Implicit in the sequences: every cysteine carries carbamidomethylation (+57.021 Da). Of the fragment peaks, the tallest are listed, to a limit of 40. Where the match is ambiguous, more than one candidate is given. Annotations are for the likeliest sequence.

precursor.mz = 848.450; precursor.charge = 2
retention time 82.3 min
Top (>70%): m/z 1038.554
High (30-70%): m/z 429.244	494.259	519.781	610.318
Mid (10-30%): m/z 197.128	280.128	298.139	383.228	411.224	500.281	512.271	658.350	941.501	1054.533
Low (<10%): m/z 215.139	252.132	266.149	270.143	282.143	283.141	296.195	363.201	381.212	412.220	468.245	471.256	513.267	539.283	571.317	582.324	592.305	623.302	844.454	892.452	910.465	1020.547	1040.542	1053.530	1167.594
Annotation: y(4) 429.244, y(5) 500.281, y(6) 571.317, y(9) 844.454, y(10) 941.501, y(10)^2 471.256, y(11)^2 519.781, y(12) 1167.594, b(10) 1038.554, y(4)-17 412.220, b(3)-17 298.139, b(4)-17 411.224, b(5)-17 512.271, internal LT-18 197.128, internal LT 215.139, internal PPS 282.143, internal PGQ 283.141, internal PPSV 381.212, internal PPSVS 468.245, internal PSVSAA 513.267, internal PPSVSA 539.283
Potential peptides:
1. QSVLTQ(deam)PPSVSAAPGQK	leaning
2. Q(deam)SVLTQPPSVSAAPGQK	doubtful
The doubt is over which residue is modified.
Protein's organism: Homo sapiens

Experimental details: The material is from Homo sapiens. Experimental condition: material: lymph node metastasis tissue; clinical group: metastatic melanoma; extract: tryptic peptides, SCX fractionated; method: nano-LC C18, Q Exactive top10 DDA; fraction: SCX fraction 20 mM KCl. Peptide fragmentation: HCD.